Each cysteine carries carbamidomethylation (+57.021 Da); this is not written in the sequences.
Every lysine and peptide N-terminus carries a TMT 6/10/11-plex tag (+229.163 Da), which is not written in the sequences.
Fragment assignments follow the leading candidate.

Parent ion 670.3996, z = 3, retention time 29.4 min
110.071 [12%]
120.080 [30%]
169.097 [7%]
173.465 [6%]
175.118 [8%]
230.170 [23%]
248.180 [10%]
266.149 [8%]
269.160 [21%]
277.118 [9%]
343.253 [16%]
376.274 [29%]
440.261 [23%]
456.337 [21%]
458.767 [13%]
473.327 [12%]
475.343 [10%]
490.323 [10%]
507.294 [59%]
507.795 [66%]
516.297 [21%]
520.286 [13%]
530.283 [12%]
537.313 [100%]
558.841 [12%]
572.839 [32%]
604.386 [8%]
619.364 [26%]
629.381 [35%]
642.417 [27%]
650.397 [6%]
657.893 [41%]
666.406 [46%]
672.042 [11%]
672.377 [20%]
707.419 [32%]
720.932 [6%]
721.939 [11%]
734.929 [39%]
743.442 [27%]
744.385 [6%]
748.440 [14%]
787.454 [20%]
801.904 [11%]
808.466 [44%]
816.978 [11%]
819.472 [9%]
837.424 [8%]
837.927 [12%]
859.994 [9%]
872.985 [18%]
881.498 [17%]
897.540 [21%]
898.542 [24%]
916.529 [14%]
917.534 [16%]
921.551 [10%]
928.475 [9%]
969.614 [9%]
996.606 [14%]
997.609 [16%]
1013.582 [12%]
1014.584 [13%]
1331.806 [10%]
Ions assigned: 376.274 [y1 +K], 475.343 [y2 +V], 604.386 [y3 +Q(deam)], 748.440 [y5 +GS], 819.472 [y6 +A], 916.529 [y7 +P], 458.767 [y7++], 1013.582 [y8 +P], 507.294 [y8++], 343.253 [b1 +I], 456.337 [b2 +I], 642.417 [b3 +W], 897.540 [b6 +PTG], 996.606 [b7 +V], 266.149 [int. PPA], 230.170 [whole tag], 507.795 [y8++ iso1], 917.534 [y7 iso1], 997.609 [b7 iso1], 1014.584 [y8 iso1]
Leading candidate: IIWPTGVPPAGSQ(deam)VK (99%)
Elemental formula: C89[13C]8H155N19[15N]2O24 | Monoisotopic mass: 2008.1763 Da | Share of listed intensity explained: 32% | Bond coverage: 11 of 14 | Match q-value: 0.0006 | From protein: Bys1 family protein (CTHT_0027570, G0S763) | Protein positions: 126-140 | Organism: Chaetomium thermophilum | Neutral mass: 2008.177 Da | Order not shown by the fragments: P4-G6, G11-S12

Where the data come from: organism=Thermochaetoides thermophila. Recorded for this sample: strain: CGMCC 3.17990; material: mycelium; medium: CCM medium; time: 3 days growth; temperature: 30, 50 and 55 °C mixed in one TMT set; fraction: 18. Proteolysis was carried out with trypsin. The fragmentation method was HCD, and the measurements were made on Q Exactive Plus.